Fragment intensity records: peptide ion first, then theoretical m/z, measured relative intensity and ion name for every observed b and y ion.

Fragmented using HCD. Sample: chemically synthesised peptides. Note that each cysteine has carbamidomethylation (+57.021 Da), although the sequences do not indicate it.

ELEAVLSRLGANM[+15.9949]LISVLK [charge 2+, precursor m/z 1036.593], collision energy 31
147.11 / 10 [y1]
243.13 / 2 [b2]
260.20 / 21 [y2]
359.27 / 6 [y3]
372.18 / 6 [b3]
443.21 / 6 [b4]
446.30 / 23 [y4]
542.28 / 8 [b5]
559.38 / 5 [y5]
655.37 / 1 [b6]
672.47 / 2 [y6]
700.86 / 15 [b13 2+]
757.41 / 6 [b14 2+]
813.95 / 3 [b15 2+]
819.50 / 3 [y7]
851.01 / 5 [y16 2+]
857.46 / 2 [b16 2+]
898.50 / 9 [b8]
1004.58 / 100 [y9]
1011.58 / 9 [b9]
1061.60 / 2 [y10]
1068.60 / 5 [b10]
1139.64 / 4 [b11]
1174.69 / 1 [y11]
1253.68 / 5 [b12]
1513.80 / 2 [b14]

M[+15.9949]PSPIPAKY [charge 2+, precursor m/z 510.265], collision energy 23
182.08 / 18 [y1]
245.10 / 31 [b2]
310.18 / 12 [y2]
332.13 / 17 [b3]
344.71 / 1 [y6 2+]
381.21 / 2 [y3]
388.22 / 6 [y7 2+]
419.73 / 6 [b8 2+]
429.18 / 1 [b4]
436.75 / 2 [y8 2+]
478.27 / 100 [y4]
542.26 / 38 [b5]
591.35 / 1 [y5]
639.32 / 2 [b6]
688.40 / 36 [y6]
710.35 / 32 [b7]
775.43 / 17 [y7]
872.49 / 8 [y8]

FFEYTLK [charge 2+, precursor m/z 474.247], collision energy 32
147.11 / 23 [y1]
260.20 / 33 [y2]
295.14 / 17 [b2]
361.24 / 35 [y3]
400.71 / 2 [y6 2+]
424.19 / 3 [b3]
524.31 / 41 [y4]
653.35 / 100 [y5]
800.42 / 77 [y6]

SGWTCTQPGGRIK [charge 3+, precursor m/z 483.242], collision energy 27
145.06 / 11 [b2]
147.11 / 5 [y1]
260.20 / 1 [y2]
314.20 / 28 [y6 2+]
331.14 / 12 [b3]
428.75 / 5 [y8 2+]
432.19 / 5 [b4]
473.32 / 2 [y4]
508.77 / 28 [y9 2+]
530.34 / 9 [y5]
559.29 / 100 [y10 2+]
592.22 / 3 [b5]
594.76 / 1 [b11 2+]
627.39 / 96 [y6]
652.33 / 30 [y11 2+]
680.84 / 19 [y12 2+]
693.27 / 2 [b6]
755.45 / 5 [y7]
856.50 / 6 [y8]
1016.53 / 3 [y9]
1117.58 / 1 [y10]

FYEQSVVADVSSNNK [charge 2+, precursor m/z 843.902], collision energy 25
147.11 / 1 [y1]
261.16 / 3 [y2]
311.14 / 25 [b2]
375.20 / 4 [y3]
440.18 / 20 [b3]
462.23 / 11 [y4]
549.26 / 30 [y5]
568.24 / 15 [b4]
624.31 / 3 [y12 2+]
648.33 / 13 [y6]
655.27 / 13 [b5]
688.84 / 10 [y13 2+]
754.34 / 17 [b6]
763.36 / 28 [y7]
770.37 / 3 [y14 2+]
834.40 / 72 [y8]
853.41 / 11 [b7]
924.45 / 5 [b8]
933.46 / 100 [y9]
1032.53 / 29 [y10]
1039.47 / 4 [b9]
1119.56 / 43 [y11]
1138.54 / 4 [b10]
1225.57 / 2 [b11]
1247.62 / 18 [y12]
1376.67 / 13 [y13]
1540.69 / 1 [b14]

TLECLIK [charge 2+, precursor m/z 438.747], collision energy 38
147.11 / 100 [y1]
215.14 / 38 [b2]
260.20 / 59 [y2]
373.28 / 16 [y3]
533.31 / 19 [y4]
662.35 / 42 [y5]
775.44 / 16 [y6]

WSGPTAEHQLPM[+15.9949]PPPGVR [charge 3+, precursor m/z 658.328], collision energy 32
175.12 / 6 [y1]
263.16 / 5 [y5 2+]
274.12 / 9 [b2]
311.69 / 15 [y6 2+]
331.14 / 1 [b3]
331.21 / 1 [y3]
385.20 / 1 [y7 2+]
428.26 / 8 [y4]
433.73 / 21 [y8 2+]
490.27 / 1 [y9 2+]
497.72 / 2 [b9 2+]
525.31 / 15 [y5]
554.26 / 1 [b10 2+]
622.37 / 100 [y6]
622.83 / 8 [y11 2+]
676.31 / 1 [b12 2+]
687.35 / 2 [y12 2+]
722.87 / 4 [y13 2+]
769.40 / 6 [y7]
773.40 / 2 [y14 2+]
821.92 / 9 [y15 2+]
850.43 / 24 [y16 2+]
866.46 / 45 [y8]
893.95 / 21 [y17 2+]
979.54 / 9 [y9]
994.44 / 4 [b9]
1244.66 / 3 [y11]
1373.70 / 1 [y12]
1444.74 / 1 [y13]

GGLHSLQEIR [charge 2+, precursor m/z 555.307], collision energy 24
175.12 / 12 [y1]
288.20 / 40 [y2]
365.19 / 41 [b4]
417.25 / 5 [y3]
441.74 / 100 [y7 2+]
452.23 / 12 [b5]
498.29 / 13 [y8 2+]
545.30 / 15 [y4]
565.31 / 8 [b6]
658.39 / 16 [y5]
745.42 / 65 [y6]
822.41 / 31 [b8]
882.48 / 12 [y7]
935.49 / 10 [b9]

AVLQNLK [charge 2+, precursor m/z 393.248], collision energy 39
147.11 / 83 [y1]
171.11 / 65 [b2]
260.20 / 57 [y2]
284.20 / 2 [b3]
308.19 / 1 [y5 2+]
374.24 / 100 [y3]
502.30 / 33 [y4]
615.38 / 67 [y5]
714.45 / 3 [y6]

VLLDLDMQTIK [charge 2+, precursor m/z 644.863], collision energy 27
147.11 / 5 [y1]
213.16 / 82 [b2]
260.20 / 2 [y2]
326.24 / 7 [b3]
361.24 / 6 [y3]
424.73 / 2 [y7 2+]
441.27 / 12 [b4]
489.30 / 5 [y4]
538.79 / 8 [y9 2+]
554.35 / 1 [b5]
595.33 / 4 [y10 2+]
620.34 / 13 [y5]
669.38 / 1 [b6]
735.37 / 28 [y6]
848.45 / 29 [y7]
928.48 / 1 [b8]
963.48 / 65 [y8]
1029.53 / 1 [b9]
1076.57 / 100 [y9]
1189.65 / 7 [y10]

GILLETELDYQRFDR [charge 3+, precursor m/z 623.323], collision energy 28
171.11 / 16 [b2]
175.12 / 8 [y1]
284.20 / 28 [b3]
290.15 / 1 [y2]
297.16 / 1 [y4 2+]
361.19 / 1 [y5 2+]
397.28 / 3 [b4]
437.21 / 1 [y3]
442.72 / 11 [y6 2+]
500.24 / 3 [y7 2+]
526.32 / 1 [b5]
556.78 / 8 [y8 2+]
621.30 / 9 [y9 2+]
627.37 / 1 [b6]
671.82 / 46 [y10 2+]
736.34 / 100 [y11 2+]
792.89 / 88 [y12 2+]
849.43 / 56 [y13 2+]
884.44 / 1 [y6]
999.46 / 1 [y7]

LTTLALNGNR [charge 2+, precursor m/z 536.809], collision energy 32
175.12 / 4 [y1]
215.14 / 31 [b2]
287.16 / 1 [y5 2+]
289.16 / 2 [y2]
316.19 / 8 [b3]
322.68 / 1 [y6 2+]
346.18 / 11 [y3]
379.22 / 3 [y7 2+]
429.27 / 2 [b4]
429.74 / 1 [y8 2+]
460.23 / 33 [y4]
480.27 / 1 [y9 2+]
500.31 / 3 [b5]
573.31 / 57 [y5]
613.39 / 1 [b6]
644.35 / 100 [y6]
757.43 / 33 [y7]
858.48 / 56 [y8]
959.53 / 12 [y9]

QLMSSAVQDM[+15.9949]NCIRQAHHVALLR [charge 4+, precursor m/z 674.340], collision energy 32
175.12 / 35 [y1]
242.15 / 36 [b2]
354.73 / 40 [y6 2+]
373.19 / 17 [b3]
423.26 / 36 [y7 2+]
472.32 / 50 [y4]
571.39 / 71 [y5]
578.97 / 35 [y14 3+]
617.31 / 29 [y15 3+]
660.00 / 67 [y16 3+]
693.02 / 69 [y17 3+]
708.45 / 43 [y6]
716.70 / 49 [y18 3+]
717.36 / 48 [b7]
745.71 / 43 [y19 3+]
774.72 / 52 [y20 3+]
794.44 / 19 [y13 2+]
818.40 / 42 [y21 3+]
845.51 / 17 [y7]
867.95 / 37 [y14 2+]
925.47 / 64 [y15 2+]
989.50 / 100 [y16 2+]
1039.03 / 30 [y17 2+]
1074.55 / 26 [y18 2+]